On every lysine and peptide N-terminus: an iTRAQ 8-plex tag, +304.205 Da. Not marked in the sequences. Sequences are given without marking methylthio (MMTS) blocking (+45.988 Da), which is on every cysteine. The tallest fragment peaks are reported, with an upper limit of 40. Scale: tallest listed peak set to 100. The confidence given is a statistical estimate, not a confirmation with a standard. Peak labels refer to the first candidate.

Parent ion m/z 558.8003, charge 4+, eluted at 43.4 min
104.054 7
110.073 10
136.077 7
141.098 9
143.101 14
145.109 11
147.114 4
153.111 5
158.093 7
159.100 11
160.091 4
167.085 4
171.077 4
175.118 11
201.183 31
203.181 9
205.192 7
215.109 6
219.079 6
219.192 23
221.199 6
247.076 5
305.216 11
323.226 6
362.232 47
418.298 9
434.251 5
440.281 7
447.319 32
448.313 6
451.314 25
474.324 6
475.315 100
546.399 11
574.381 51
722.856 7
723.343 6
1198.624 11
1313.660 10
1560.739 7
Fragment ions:
- b2, 475.315
- b3, 574.381
- b1, 362.232
- a2, 447.319
- y1, 451.314
- y7, 1198.624
- y8, 1313.660
- imm. M, 104.054
- y9 2+, 722.856
Proposed peptides:
1. GLVVDMDGFEEERK 99%
Calculated monoisotopic mass: 2231.1717 Da | Mass error: +0.2 ppm | Share of listed intensity explained: 52% | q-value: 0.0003 | From protein: Alanine--tRNA ligase, cytoplasmic (AARS1, P49588) | Residues: 433-446 | Order not fixed by the main ion series: V4-D5, G8-R13

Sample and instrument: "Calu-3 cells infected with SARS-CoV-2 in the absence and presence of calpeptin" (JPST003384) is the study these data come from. The biological source of the sample is Homo sapiens. The sample: strain: Calu-3; material: cells. Enzymatic digestion was performed using trypsin. What were the spectra measured on? TripleTOF 5600.